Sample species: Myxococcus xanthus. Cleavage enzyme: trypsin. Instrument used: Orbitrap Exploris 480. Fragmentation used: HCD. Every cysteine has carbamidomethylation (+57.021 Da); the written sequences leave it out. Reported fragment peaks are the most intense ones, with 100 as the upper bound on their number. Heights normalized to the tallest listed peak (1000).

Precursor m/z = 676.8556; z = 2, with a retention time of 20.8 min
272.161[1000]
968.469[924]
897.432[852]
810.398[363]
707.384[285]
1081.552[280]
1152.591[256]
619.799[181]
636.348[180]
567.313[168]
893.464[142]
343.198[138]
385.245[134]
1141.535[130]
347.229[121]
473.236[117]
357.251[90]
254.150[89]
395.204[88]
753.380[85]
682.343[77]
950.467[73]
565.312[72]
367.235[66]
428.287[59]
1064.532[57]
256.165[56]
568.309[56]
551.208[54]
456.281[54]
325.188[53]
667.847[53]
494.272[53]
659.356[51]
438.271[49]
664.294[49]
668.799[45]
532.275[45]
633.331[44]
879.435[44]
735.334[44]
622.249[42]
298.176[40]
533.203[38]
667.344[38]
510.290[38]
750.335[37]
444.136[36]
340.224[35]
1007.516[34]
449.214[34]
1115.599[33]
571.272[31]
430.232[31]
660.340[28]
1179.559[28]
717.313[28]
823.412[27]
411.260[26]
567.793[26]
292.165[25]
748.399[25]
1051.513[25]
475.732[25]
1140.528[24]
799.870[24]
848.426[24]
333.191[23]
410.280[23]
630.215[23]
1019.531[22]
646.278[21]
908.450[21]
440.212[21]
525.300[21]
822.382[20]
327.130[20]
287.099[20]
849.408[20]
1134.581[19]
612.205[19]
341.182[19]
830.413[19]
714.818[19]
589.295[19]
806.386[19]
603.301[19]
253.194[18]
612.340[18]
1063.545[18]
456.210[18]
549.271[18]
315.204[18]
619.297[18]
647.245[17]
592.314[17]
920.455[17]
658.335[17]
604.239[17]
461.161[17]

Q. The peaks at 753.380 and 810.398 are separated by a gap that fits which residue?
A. The separation is 57.018, consistent with glycine (G) at residue mass 57.021.

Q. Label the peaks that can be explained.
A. 347.229 -> y3 | 510.290 -> y4 | 567.313 -> y5 | 682.343 -> y6 | 753.380 -> y7 | 810.398 -> y8 | 897.432 -> y9 | 449.214 -> y9^2 | 968.469 -> y10 | 1081.552 -> y11 | 1152.591 -> y12 | 272.161 -> b3 | 385.245 -> b4 | 456.281 -> b5 | 440.212 -> y9-H2O^2 | 950.467 -> y10-H2O | 475.732 -> y10-H2O^2 | 1063.545 -> y11-H2O | 1064.532 -> y11-NH3 | 532.275 -> y11-H2O^2 | 1134.581 -> y12-H2O | 567.793 -> y12-H2O^2 | 254.150 -> b3-H2O | 367.235 -> b4-H2O | 438.271 -> b5-H2O | 525.300 -> b6-H2O | 357.251 -> a4 | 428.287 -> a5 | 667.847 -> precursor-H2O^2 | 256.165 -> int ALA | 343.198 -> int ALAS

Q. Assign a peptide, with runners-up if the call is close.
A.
- SLALASGADGYISK (confidence 0.99)

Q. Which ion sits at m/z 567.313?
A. Ion y5 is the peak at m/z 567.313: the last 5 residues (GYISK), charge 1+.

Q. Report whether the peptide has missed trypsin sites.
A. Zero missed sites.

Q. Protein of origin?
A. Response regulator (Q4VPT2), residues 94 to 107 (not unique: other genes encoding it, 2).

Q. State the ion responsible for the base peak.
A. The peak at m/z 272.161 comes from b3, that is, the first 3 residues (SLA), charge 1+.